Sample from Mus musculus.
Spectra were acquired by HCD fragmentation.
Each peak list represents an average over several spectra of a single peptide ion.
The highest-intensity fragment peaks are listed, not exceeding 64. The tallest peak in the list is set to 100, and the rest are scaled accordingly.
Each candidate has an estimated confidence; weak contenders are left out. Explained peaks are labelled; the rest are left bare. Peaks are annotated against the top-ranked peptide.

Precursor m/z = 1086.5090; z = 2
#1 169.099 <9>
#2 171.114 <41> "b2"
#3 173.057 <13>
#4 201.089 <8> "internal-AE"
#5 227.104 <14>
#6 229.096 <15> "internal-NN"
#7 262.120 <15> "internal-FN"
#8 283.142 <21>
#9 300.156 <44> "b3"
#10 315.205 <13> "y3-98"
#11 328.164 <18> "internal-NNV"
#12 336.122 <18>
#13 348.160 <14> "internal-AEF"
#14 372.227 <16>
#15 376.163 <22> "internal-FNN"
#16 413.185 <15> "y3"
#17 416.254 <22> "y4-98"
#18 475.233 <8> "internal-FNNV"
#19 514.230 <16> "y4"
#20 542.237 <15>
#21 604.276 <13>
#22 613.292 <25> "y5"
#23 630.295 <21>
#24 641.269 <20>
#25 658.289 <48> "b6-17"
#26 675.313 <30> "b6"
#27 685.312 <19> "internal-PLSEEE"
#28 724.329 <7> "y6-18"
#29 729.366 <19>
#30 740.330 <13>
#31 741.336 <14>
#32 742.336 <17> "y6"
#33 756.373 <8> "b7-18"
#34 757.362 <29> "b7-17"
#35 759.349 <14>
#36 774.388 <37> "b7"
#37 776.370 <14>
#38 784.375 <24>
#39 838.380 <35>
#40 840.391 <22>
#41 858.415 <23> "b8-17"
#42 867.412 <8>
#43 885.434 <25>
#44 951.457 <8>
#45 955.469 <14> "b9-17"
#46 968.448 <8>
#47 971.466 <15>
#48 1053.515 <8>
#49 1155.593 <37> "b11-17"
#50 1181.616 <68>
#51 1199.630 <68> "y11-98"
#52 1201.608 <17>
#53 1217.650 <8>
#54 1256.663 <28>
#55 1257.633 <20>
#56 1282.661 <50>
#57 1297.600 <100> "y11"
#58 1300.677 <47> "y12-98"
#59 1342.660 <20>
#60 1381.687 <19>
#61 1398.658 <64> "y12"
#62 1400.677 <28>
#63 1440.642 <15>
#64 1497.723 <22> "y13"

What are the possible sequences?
1. VAEFNNVTPLSEEEVTS[+79.9663]VK (secure)